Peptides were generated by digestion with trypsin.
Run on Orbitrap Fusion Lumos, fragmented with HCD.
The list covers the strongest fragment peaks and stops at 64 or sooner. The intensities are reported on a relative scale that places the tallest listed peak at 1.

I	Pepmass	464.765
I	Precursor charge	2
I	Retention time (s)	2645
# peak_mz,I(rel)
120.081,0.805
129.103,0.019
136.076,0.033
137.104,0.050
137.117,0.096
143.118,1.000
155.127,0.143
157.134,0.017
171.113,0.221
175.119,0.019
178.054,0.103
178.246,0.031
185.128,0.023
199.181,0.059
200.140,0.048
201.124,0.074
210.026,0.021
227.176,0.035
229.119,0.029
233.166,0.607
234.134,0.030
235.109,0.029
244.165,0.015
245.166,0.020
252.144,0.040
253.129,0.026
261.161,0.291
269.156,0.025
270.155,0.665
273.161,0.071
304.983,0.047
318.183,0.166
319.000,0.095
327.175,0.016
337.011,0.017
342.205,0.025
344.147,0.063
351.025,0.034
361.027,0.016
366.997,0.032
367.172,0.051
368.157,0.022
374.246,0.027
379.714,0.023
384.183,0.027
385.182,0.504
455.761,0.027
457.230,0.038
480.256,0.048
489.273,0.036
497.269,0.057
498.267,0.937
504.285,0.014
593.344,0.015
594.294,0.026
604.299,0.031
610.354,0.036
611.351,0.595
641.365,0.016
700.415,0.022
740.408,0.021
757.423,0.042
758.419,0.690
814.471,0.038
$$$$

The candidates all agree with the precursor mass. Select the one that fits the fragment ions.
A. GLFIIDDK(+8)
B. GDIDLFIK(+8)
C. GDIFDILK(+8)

A, GLFIIDDK(+8).

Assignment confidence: 99%
Annotated peaks:
y1 155.127
y2 270.155
y3 385.182
y4 498.267
y5 611.351
y6 758.419
y6^2 379.714
b2 171.113
b3 318.183
y1-H2O 137.117
y2-H2O 252.144
y2-NH3 253.129
y3-H2O 367.172
y3-NH3 368.157
y4-H2O 480.256
y5-H2O 593.344
y6-H2O 740.408
b6-H2O 641.365
a2 143.118
parent-H2O^2 455.761
int(II-CO) 199.181
int(ID-CO) 201.124
int(II) 227.176
int(ID) 229.119
int(LF-CO) 233.166
int(LF) 261.161
int(IID) 342.205
int(IDD) 344.147
int(LFI) 374.246
int(IIDD) 457.230
int(FIID) 489.273
immonium F 120.081